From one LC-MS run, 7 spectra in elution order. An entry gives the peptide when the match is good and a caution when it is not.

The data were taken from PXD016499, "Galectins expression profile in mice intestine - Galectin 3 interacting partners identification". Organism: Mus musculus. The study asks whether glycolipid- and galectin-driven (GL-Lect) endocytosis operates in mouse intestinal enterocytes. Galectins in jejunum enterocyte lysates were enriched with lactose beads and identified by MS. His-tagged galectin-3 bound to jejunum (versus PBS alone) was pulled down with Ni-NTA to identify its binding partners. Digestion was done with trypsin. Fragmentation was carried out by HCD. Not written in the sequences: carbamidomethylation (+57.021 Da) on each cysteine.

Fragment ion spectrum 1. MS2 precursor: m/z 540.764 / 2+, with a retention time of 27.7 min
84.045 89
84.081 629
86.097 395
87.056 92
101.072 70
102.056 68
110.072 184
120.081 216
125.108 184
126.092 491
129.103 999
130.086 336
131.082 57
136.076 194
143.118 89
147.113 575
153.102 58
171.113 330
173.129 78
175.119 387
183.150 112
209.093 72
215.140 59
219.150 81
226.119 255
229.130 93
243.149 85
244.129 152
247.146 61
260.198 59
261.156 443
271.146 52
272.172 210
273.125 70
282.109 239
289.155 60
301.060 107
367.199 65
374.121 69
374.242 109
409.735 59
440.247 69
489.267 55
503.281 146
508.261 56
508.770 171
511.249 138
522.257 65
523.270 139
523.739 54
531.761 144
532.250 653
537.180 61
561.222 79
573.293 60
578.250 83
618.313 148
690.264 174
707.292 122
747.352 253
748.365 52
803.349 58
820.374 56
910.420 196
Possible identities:
1. [+42.0106]-KYEDEINK, 90%
Fragment annotation: immonium E-H2O at 84.045, immonium K-NH3 at 84.081, immonium L/I at 86.097, immonium N at 87.056, immonium E at 102.056, y1-H2O at 129.103, y1-NH3 at 130.086, immonium Y at 136.076, a1 at 143.118, y1 at 147.113, b1 at 171.113, y2-NH3 at 244.129, y2 at 261.156, int. EDE at 374.121, y3 at 374.242, y4 at 503.281, prec-H2O^2 at 531.761, prec-NH3^2 at 532.250, int. YEDE at 537.180, b4-NH3 at 561.222, b4 at 578.250, y5 at 618.313, b5-NH3 at 690.264, b5 at 707.292, y6 at 747.352, b6-NH3 at 803.349, b6 at 820.374, y7 at 910.420

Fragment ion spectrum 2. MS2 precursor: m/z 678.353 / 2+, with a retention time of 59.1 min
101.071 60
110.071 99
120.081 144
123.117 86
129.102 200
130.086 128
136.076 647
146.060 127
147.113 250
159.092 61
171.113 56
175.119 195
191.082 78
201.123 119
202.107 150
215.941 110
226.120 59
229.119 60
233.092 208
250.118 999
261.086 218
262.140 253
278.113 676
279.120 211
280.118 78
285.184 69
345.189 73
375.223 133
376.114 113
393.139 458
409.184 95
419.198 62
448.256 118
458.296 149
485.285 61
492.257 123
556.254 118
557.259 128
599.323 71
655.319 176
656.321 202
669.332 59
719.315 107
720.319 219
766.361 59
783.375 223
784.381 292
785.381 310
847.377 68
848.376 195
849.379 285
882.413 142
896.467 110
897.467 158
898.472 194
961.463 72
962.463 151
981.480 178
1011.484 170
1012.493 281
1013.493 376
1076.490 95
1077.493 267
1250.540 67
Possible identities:
1. [+42.0106]-GSFKYAWVLDK, 40%
Fragment annotation: immonium F at 120.081, y1-H2O at 129.102, y1-NH3 at 130.086, immonium Y at 136.076, y1 at 147.113, immonium W at 159.092, y2 at 262.140, y3 at 375.223, b7 at 882.413, b8 at 981.480

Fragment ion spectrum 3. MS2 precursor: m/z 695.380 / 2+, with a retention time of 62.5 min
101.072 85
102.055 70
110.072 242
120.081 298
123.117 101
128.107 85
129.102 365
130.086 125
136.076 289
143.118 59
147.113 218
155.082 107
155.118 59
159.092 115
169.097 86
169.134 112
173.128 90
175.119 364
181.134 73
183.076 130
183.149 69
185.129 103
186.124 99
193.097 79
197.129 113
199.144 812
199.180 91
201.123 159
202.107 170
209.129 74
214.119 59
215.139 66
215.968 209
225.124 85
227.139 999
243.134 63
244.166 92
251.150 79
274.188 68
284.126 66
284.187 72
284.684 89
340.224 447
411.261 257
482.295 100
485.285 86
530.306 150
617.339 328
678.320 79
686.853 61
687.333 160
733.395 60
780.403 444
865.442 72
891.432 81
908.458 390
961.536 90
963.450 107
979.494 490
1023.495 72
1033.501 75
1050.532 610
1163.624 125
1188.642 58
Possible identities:
1. [+42.0106]-ALIAAQYSGAQVR, 85%
Fragment annotation: immonium Q at 101.072, immonium Y at 136.076, y1 at 175.119, int. IA at 185.129, a2 at 199.144, b2-H2O at 209.129, b2 at 227.139, y2 at 274.188, b3 at 340.224, b4 at 411.261, b5 at 482.295, y5 at 530.306, y6 at 617.339, y7 at 780.403, y8-NH3 at 891.432, y8 at 908.458, y9 at 979.494, y10-NH3 at 1033.501, y10 at 1050.532, y11 at 1163.624

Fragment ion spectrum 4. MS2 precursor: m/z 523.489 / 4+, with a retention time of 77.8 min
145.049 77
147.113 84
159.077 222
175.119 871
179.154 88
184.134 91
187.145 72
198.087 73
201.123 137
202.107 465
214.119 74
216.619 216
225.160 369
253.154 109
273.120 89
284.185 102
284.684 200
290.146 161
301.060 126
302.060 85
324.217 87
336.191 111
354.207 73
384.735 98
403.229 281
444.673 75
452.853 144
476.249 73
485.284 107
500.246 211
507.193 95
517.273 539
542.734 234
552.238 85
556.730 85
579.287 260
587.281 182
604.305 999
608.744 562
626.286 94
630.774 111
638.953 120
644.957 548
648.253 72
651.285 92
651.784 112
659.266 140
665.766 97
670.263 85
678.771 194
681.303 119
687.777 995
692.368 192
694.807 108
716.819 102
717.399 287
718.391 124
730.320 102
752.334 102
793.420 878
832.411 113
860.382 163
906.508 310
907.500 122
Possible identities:
1. GTGGVDTAATGSVFDISNLDR, carrying a calcium ion in place of two protons (+37.947 Da) at an undetermined site, 90%
Fragment annotation: b2 at 159.077, y1 at 175.119, b3-H2O at 198.087, int. GGV at 214.119, b4 at 273.120, y2 at 290.146, y3 at 403.229, y4-NH3 at 500.246, y4 at 517.273, y5-NH3 at 587.281, y5 at 604.305, y11^2 at 630.774, y12^2 at 681.303, y13^2 at 716.819, y14^2 at 752.334, y16^2 at 860.382

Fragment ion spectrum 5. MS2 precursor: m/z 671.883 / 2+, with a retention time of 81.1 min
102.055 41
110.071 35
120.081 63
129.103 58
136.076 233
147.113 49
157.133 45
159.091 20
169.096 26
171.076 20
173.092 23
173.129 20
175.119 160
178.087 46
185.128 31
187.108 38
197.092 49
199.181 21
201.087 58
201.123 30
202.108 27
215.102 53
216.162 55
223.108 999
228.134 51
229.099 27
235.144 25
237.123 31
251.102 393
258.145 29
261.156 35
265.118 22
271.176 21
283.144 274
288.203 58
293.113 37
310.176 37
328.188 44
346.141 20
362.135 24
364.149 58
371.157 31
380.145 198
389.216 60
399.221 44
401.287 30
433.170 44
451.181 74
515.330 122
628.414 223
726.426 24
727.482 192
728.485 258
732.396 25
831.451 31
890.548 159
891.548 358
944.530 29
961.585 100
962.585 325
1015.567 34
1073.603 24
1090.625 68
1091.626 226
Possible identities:
1. [+26.0157]-TSIAIDTIINQK, 40%
Fragment annotation: y1-H2O at 129.103, y1 at 147.113, a2 at 187.108, b2-H2O at 197.092, b2 at 215.102, y2-NH3 at 258.145, b3-H2O at 310.176, b3 at 328.188, y3 at 389.216, b4 at 399.221, y7 at 831.451, y8 at 944.530, y9 at 1015.567

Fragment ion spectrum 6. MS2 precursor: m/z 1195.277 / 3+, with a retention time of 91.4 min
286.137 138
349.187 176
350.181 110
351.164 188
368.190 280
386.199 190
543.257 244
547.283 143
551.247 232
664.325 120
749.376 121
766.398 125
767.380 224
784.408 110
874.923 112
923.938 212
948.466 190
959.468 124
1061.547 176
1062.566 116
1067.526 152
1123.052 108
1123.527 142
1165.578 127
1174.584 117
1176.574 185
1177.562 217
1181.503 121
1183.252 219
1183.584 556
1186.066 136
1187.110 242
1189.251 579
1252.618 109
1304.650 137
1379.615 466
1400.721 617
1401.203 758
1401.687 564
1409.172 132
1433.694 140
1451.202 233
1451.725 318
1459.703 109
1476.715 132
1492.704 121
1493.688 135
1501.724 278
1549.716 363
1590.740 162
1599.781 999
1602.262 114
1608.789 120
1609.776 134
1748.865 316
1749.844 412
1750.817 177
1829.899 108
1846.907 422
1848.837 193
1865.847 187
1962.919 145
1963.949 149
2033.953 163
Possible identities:
1. [+42.0106]-QSKPVTTPEEIAQVATISANGDKDIGNIISDAMK, 35%
Fragment annotation: int. DIG at 286.137, y3 at 349.187, b3-H2O at 368.190, b3 at 386.199, y5 at 551.247, y6 at 664.325, b7-H2O at 766.398, b7-NH3 at 767.380, b7 at 784.408, y17^2 at 874.923, y9 at 948.466, y10 at 1061.547, y11 at 1176.574, prec-H2O^3 at 1189.251, b11 at 1252.618, y12 at 1304.650, y27^2 at 1400.721, y13-H2O at 1401.687, b13-H2O at 1433.694, y28^2 at 1451.202, b13 at 1451.725, y14-NH3 at 1459.703, y14 at 1476.715, y29-H2O^2 at 1492.704, y29^2 at 1501.724, y15 at 1590.740, y31^2 at 1599.781, b31-NH3^2 at 1609.776, y17 at 1748.865, y19 at 1962.919, y20 at 2033.953

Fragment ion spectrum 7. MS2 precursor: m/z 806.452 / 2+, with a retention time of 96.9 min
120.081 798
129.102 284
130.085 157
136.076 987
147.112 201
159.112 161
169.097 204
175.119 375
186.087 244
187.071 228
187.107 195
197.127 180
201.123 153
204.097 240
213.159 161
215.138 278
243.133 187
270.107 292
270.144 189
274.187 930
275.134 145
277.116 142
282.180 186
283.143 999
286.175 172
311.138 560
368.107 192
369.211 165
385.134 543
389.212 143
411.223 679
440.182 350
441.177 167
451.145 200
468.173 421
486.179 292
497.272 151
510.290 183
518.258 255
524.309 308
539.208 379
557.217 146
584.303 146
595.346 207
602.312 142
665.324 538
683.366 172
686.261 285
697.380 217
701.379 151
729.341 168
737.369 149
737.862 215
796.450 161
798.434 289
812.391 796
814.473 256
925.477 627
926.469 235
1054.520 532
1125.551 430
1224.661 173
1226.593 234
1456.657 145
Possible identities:
1. ISSVQSIVPALEIANA, 90%
Fragment annotation: y2-H2O at 186.087, y2-NH3 at 187.071, b2 at 201.123, y2 at 204.097, b3-H2O at 270.144, y3 at 275.134, b4-H2O at 369.211, b5-H2O at 497.272, b6-H2O at 584.303, b6 at 602.312, y7-H2O at 683.366, b7-H2O at 697.380, y7 at 701.379, b8-H2O at 796.450, y8 at 798.434